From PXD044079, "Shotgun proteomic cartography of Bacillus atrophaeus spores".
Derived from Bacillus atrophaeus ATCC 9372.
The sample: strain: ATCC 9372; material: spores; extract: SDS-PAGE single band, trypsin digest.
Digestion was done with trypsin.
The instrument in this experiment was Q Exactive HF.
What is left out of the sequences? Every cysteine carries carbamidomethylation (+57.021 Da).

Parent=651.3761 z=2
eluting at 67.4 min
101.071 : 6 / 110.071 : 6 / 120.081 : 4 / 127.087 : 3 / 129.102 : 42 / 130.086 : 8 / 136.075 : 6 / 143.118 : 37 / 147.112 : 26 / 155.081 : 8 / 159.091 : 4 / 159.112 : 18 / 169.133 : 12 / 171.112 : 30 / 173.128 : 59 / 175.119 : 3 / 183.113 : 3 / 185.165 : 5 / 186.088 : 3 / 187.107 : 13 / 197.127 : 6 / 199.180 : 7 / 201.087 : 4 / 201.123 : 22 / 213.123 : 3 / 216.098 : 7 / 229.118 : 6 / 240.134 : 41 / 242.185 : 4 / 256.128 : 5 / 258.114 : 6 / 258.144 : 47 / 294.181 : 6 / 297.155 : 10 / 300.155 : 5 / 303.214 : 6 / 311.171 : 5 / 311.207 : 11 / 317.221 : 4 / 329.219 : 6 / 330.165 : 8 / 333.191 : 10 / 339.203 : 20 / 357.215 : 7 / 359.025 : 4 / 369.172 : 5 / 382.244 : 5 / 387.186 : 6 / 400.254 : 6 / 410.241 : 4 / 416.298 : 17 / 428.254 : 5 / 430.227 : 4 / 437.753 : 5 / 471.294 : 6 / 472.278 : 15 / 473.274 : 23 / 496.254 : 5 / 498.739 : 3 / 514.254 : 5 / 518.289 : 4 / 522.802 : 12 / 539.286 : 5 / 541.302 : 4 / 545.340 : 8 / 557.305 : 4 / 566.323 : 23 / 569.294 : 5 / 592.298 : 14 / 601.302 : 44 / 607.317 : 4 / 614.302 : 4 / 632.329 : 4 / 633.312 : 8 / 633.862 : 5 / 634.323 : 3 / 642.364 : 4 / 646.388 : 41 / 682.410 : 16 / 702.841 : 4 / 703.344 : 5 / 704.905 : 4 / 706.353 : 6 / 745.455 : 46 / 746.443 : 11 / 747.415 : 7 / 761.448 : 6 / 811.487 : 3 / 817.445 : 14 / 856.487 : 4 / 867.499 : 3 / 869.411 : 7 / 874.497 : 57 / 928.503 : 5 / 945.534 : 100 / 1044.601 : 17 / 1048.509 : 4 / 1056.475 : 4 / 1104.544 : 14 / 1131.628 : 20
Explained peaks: 945.53 y8+ | 173.13 int(LS-CO) | 874.50 y7+ | 258.14 b3+ | 745.46 y6+ | 129.10 y1-H2O+ | 646.39 y5+ | 240.13 b3-H2O+ | 143.12 a2+ | 171.11 b2+ | 147.11 y1+ | 473.27 y8++ | 566.32 y10++ | 201.12 int(LS) | 339.20 b4-H2O+ | 1131.63 y10+ | 159.11 int(SV-CO) | 416.30 y3+ | 1044.60 y9+ | 187.11 int(SV) | 522.80 y9++ | 130.09 y1-NH3+ | 545.34 y4+ | 330.17 int(EVT) | 357.22 b4+ | 400.25 a5+ | 229.12 int(EV) | 387.19 int(SVAE) | 329.22 a4+ | 303.21 y2+ | 928.50 y8-NH3+ | 539.29 b6-H2O+ | 300.16 int(VAE) | 437.75 y7++ | 428.25 b5+ | 201.09 int(AE) | 410.24 b5-H2O+ | 856.49 y7-H2O+ | 642.36 parent-H2O++ | 183.11 int(LS-H2O)
Rank 1: GLSVAEVTELRK
Certainty: 99%
Close rivals: n/a
Modifications: none
Precursor error: +2.0 ppm
Explained intensity: 67%
Cleavages seen: 10 of 11
Source protein: Large ribosomal subunit protein uL10 (rplJ, A0ABM5M3K1)
Organism: Bacillus atrophaeus
Neutral mass: 1300.738 Da